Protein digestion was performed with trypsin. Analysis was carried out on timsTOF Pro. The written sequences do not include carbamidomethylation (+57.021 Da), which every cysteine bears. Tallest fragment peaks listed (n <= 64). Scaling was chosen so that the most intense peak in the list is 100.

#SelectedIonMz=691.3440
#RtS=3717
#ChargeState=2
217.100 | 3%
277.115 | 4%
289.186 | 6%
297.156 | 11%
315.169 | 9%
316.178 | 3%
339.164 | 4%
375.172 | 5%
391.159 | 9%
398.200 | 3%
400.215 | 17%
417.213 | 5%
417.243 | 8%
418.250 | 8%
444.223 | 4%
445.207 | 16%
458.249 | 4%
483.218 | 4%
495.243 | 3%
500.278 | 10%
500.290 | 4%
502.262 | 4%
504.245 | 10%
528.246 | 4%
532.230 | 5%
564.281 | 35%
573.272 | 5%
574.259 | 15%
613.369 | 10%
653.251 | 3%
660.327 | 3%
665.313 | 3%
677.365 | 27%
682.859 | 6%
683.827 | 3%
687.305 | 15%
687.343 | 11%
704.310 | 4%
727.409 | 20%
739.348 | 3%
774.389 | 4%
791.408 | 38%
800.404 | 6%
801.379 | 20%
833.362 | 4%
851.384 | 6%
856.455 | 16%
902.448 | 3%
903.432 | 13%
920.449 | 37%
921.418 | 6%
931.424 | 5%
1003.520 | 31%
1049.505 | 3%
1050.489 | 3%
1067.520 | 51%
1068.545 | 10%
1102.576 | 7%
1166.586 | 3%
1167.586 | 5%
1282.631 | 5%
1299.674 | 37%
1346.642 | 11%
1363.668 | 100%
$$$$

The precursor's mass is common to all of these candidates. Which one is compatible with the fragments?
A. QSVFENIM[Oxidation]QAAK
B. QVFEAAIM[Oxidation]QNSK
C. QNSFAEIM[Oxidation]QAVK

Answer: A

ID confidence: confident
What each peak is: 289.186 (y(3)), 417.243 (y(4)), 564.281 (y(5)), 677.365 (y(6)), 791.408 (y(7)), 920.449 (y(8)), 1067.520 (y(9)), 1166.586 (y(10)), 315.169 (b(3)), 400.215 (y(4)-NH3), 613.369 (y(6)-CH4SO), 727.409 (y(7)-CH4SO), 856.455 (y(8)-CH4SO), 902.448 (y(8)-H2O), 1003.520 (y(9)-CH4SO), 1049.505 (y(9)-H2O), 1050.489 (y(9)-NH3), 297.156 (b(3)-H2O), 444.223 (b(4)-H2O), 445.207 (b(4)-NH3), 573.272 (b(5)-H2O), 687.305 (b(6)-H2O), 801.379 (b(7)-NH3), 375.172 (int(NIM[Oxidation])), 391.159 (int(FEN)), 504.245 (int(FENI))